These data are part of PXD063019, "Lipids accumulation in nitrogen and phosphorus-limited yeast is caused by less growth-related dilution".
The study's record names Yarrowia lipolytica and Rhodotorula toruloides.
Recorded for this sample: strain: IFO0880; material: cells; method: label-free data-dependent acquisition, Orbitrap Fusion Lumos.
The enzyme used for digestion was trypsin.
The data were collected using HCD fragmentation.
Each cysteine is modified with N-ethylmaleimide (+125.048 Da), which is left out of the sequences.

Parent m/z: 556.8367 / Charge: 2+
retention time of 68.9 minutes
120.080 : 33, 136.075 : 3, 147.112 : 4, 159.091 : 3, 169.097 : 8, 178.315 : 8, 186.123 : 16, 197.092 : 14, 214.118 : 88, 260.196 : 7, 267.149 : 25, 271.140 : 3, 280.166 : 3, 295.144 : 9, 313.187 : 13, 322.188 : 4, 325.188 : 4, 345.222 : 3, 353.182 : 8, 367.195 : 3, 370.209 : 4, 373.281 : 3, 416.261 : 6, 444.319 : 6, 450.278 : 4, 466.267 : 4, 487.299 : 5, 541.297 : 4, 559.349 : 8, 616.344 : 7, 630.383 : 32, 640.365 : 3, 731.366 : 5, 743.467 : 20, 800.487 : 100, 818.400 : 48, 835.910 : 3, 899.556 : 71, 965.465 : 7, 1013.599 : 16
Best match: VNVGLADAILK
Estimated probability: 99%
Formula: C50H89N13O15
Intensity explained: 68%
Bonds covered: 10 of 10
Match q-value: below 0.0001
Termini: one end was not made by the enzyme
Stretches of unproven order: none
Identified fragments:
120.080 : 33 n/a, 136.075 : 3 n/a, 147.112 : 4 y1, 159.091 : 3 n/a, 169.097 : 8 n/a, 178.315 : 8 n/a, 186.123 : 16 a2, 197.092 : 14 b2-NH3, 214.118 : 88 b2, 260.196 : 7 y2, 267.149 : 25 n/a, 271.140 : 3 internal-NVG, 280.166 : 3 n/a, 295.144 : 9 n/a, 313.187 : 13 b3, 322.188 : 4 n/a, 325.188 : 4 n/a, 345.222 : 3 n/a, 353.182 : 8 b4-NH3, 367.195 : 3 n/a, 370.209 : 4 b4, 373.281 : 3 y3, 416.261 : 6 n/a, 444.319 : 6 y4, 450.278 : 4 y9 2+, 466.267 : 4 b5-NH3, 487.299 : 5 n/a, 541.297 : 4 n/a, 559.349 : 8 y5, 616.344 : 7 n/a, 630.383 : 32 y6, 640.365 : 3 n/a, 731.366 : 5 n/a, 743.467 : 20 y7, 800.487 : 100 y8, 818.400 : 48 n/a, 835.910 : 3 n/a, 899.556 : 71 y9, 965.465 : 7 n/a, 1013.599 : 16 y10